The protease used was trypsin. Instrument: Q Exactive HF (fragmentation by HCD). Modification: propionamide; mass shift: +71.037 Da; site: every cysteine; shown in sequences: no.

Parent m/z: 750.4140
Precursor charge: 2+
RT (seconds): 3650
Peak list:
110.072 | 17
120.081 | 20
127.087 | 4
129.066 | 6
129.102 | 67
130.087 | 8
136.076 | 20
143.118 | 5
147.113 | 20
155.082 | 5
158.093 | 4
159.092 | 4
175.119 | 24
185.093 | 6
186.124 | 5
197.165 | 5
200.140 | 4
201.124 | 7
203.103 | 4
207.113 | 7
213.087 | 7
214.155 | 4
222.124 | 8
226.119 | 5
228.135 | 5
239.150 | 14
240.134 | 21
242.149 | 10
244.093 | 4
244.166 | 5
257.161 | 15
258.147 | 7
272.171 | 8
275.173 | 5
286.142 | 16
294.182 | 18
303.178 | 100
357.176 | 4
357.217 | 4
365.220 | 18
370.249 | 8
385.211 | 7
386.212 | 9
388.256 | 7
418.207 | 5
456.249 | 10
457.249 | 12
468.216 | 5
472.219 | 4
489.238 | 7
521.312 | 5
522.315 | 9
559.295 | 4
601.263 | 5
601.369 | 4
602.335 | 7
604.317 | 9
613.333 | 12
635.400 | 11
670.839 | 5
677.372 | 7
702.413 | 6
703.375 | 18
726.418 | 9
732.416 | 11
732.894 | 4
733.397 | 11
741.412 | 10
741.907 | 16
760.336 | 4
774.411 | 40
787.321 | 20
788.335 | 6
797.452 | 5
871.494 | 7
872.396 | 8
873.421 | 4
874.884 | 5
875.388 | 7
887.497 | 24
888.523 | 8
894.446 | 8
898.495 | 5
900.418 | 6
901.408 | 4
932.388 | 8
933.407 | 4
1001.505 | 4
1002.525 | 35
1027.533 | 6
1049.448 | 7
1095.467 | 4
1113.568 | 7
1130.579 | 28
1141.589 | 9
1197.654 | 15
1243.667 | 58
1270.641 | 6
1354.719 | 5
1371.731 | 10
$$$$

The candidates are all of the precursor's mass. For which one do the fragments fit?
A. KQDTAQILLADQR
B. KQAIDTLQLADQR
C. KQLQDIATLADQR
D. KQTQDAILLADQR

C, KQLQDIATLADQR.

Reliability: 0.99
Peak assignments: y1-NH3 at 158.093, y1 at 175.119, QL-CO internal at 214.155, b2-H2O at 239.150, b2-NH3 at 240.134, QL internal at 242.149, QD internal at 244.093, b2 at 257.161, y2 at 303.178, LQD internal at 357.176, ATLA internal at 357.217, b3 at 370.249, y3 at 418.207, y4-NH3 at 472.219, y4 at 489.238, y5 at 602.335, b5 at 613.333, y12-H2O^2+ at 677.372, y6 at 703.375, b6 at 726.418, precursor-H2O^2+ at 741.412, precursor-NH3^2+ at 741.907, y7 at 774.411, b7 at 797.452, y8 at 887.497, b8 at 898.495, y9 at 1002.525, y10-NH3 at 1113.568, y10 at 1130.579, b11 at 1197.654, y11 at 1243.667, y12-NH3 at 1354.719, y12 at 1371.731